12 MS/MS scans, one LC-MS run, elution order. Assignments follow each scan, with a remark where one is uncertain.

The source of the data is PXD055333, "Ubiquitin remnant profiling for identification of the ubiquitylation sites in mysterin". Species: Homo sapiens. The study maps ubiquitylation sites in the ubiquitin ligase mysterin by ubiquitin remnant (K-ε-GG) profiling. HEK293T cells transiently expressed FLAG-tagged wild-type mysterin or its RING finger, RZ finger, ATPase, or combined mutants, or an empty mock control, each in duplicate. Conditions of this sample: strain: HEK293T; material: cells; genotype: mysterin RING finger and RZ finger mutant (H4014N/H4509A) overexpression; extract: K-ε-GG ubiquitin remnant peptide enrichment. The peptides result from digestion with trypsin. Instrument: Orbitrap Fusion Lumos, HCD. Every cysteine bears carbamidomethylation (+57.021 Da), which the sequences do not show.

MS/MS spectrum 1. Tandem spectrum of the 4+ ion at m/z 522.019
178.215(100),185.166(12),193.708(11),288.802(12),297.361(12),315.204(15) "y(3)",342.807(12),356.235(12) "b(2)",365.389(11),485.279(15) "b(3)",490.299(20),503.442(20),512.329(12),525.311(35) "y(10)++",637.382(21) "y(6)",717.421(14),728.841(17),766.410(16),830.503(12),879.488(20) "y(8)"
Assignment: K[GG]LENCNYAVELGKHPAK
Chance of being right: 0.90
Competing matches: n/a
Source protein: Plastin-3 (PLS3, P13797)
Measured neutral mass: 2084.047 Da
Residues the ladder does not order: K1-L2, N4-Y7, A8-V9, E10-L11, G12-H14, P15-K17

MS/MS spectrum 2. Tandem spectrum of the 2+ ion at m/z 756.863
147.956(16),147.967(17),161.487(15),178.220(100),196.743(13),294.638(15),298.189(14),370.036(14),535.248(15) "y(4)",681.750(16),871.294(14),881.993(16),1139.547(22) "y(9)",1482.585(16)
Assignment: K[GG]MAQELYMEQK
Chance of being right: 0.60
Competing matches: n/a
Measured neutral mass: 1511.711 Da

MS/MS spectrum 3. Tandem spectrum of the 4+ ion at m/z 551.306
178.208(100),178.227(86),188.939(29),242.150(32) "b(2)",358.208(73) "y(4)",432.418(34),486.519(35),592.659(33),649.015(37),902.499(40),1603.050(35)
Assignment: IQQLQEK[GG]NLHAVVQTPGGK
Chance of being right: 0.60
Competing matches: n/a
Measured neutral mass: 2201.195 Da

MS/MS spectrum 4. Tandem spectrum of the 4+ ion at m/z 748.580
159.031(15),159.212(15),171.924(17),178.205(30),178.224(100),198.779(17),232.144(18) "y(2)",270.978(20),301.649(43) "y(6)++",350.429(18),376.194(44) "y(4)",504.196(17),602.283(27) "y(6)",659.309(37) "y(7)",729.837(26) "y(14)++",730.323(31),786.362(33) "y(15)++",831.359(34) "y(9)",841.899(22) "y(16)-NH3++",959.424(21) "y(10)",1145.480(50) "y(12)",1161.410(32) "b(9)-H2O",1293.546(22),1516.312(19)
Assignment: EYQCHVDSCLQLAK[GG]ADQGDGPEGSGR
Chance of being right: 0.90
Competing matches: n/a
Source protein: BRCA1-A complex subunit RAP80 (UIMC1, Q96RL1)
Measured neutral mass: 2990.291 Da
Residues the ladder does not order: E1-Q11, A13-K14, A15-D16, G18-D19, P21-E22, G23-S24, G25-R26

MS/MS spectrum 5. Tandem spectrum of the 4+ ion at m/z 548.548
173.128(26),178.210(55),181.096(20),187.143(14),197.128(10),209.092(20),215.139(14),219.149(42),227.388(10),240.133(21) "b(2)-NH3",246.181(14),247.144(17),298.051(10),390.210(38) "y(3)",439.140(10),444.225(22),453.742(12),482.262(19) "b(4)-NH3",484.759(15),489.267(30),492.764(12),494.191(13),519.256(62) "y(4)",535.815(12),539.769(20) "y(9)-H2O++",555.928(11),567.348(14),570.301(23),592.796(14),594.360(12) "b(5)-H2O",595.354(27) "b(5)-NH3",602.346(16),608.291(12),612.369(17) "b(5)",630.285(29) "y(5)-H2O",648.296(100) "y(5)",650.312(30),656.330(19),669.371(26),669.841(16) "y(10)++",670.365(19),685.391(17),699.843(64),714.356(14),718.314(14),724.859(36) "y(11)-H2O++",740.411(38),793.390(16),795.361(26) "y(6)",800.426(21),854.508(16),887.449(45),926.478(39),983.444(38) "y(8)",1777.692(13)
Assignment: QKELLLQK[GG]LSTFEETNR
Chance of being right: 0.90
Competing matches: n/a
Source protein: Outer dense fiber protein 2 (ODF2, Q5BJF6)
Measured neutral mass: 2190.163 Da
Residues the ladder does not order: Q1-L5, L6-Q7, K8-L9, S10-T11, T15-R17

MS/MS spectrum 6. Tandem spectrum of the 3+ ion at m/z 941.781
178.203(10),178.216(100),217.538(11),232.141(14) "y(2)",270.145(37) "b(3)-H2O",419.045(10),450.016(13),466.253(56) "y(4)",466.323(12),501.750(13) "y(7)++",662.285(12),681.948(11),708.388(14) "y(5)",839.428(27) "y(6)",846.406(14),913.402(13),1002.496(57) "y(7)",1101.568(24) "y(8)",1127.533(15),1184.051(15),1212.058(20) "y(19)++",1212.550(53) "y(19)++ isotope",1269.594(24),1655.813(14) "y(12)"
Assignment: SSLLGSGDWHQYYDIVYMK[GG]PHGR
Chance of being right: 0.90
Competing matches: n/a
Source protein: E3 ubiquitin-protein ligase RNF213 (RNF213, Q63HN8)
Measured neutral mass: 2822.321 Da
Residues the ladder does not order: S1-L4, G5-Q11, Y12-I15, P20-H21, G22-R23

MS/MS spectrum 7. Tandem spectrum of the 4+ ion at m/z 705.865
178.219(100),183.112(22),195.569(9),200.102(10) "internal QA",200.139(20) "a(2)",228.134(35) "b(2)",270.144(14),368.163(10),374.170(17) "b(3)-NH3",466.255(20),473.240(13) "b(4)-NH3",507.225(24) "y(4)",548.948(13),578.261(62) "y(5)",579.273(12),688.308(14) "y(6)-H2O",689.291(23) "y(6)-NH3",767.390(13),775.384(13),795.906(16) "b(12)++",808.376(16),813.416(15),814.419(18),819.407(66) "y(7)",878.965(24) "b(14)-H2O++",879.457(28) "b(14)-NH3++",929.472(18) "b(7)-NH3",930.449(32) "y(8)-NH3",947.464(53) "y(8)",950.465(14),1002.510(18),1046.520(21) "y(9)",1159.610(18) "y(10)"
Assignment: QVYVDK[GG]VEKMQQALVQLQAACEK
Chance of being right: 0.60
Competing matches: QVYVDKVEK[GG]MQQALVQLQAACEK, probability 0.30
Source protein: Angiomotin (AMOT, Q4VCS5)
Measured neutral mass: 2819.431 Da

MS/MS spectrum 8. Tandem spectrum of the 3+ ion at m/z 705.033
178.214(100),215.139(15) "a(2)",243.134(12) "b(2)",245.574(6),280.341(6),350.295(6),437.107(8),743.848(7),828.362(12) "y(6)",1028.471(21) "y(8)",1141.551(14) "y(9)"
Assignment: IETATTLK[GG]LTVDDFEFR
Chance of being right: 0.90
Competing matches: n/a
Source protein: Importin-11 (IPO11, Q9UI26)
Measured neutral mass: 2112.077 Da
Residues the ladder does not order: I1-E2, T3-K8, T10-V11, D12-R17

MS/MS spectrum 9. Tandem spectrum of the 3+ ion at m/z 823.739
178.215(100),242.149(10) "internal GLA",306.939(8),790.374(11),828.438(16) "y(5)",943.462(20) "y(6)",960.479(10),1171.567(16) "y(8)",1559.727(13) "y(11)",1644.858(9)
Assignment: ANQELGLALDSWDLDFYTK[GG]R
Chance of being right: 0.60
Competing matches: n/a
Measured neutral mass: 2468.195 Da

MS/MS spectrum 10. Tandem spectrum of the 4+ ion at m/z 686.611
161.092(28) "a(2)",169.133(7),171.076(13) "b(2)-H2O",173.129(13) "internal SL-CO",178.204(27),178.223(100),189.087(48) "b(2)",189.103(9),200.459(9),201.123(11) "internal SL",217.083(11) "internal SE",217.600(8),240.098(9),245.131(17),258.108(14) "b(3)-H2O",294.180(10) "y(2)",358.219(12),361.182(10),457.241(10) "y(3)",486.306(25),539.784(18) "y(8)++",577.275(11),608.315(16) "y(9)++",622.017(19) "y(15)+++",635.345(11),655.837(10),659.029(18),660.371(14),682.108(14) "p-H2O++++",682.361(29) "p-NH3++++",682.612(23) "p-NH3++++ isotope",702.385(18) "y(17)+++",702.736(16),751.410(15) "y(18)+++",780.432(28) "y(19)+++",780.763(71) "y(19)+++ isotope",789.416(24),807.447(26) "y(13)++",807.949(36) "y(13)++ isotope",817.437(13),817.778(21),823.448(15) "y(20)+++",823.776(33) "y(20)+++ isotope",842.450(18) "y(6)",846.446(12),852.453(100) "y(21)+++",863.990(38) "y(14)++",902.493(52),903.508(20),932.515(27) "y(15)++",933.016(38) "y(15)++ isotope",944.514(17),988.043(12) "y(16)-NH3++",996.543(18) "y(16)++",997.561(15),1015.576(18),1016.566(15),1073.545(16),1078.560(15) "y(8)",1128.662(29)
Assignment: STSESFIQHIVSLVHHVKEQYFK
Chance of being right: 0.99
Competing matches: n/a
Source protein: Bcl-2-associated transcription factor 1 (BCLAF1, Q9NYF8)
Measured neutral mass: 2742.415 Da
Residues the ladder does not order: S1-T2, V11-V14, H16-V17, K18-Q20, F22-K23

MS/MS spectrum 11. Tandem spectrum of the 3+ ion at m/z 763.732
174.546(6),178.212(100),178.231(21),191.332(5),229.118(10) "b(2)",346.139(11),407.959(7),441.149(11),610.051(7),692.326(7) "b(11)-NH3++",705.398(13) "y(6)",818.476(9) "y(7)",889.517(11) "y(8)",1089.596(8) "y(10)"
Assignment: IDVEDILCK[GG]AEAISLQMVK
Chance of being right: 0.90
Competing matches: n/a
Source protein: TBC1 domain family member 15 (TBC1D15, Q8TC07)
Measured neutral mass: 2288.174 Da
Residues the ladder does not order: I1-D2, V3-K9, A10-E11, S14-K19

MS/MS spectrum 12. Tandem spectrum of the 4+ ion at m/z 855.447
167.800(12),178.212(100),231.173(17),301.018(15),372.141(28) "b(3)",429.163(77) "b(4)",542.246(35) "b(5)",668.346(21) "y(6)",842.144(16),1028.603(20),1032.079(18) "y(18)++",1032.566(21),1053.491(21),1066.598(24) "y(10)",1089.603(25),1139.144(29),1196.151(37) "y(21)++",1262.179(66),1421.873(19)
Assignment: [Acetyl]-AEEGIAAGGVMDVNTALQEVLK[GG]TALIHDGLAR
Chance of being right: 0.60
Competing matches: n/a
Measured neutral mass: 3417.759 Da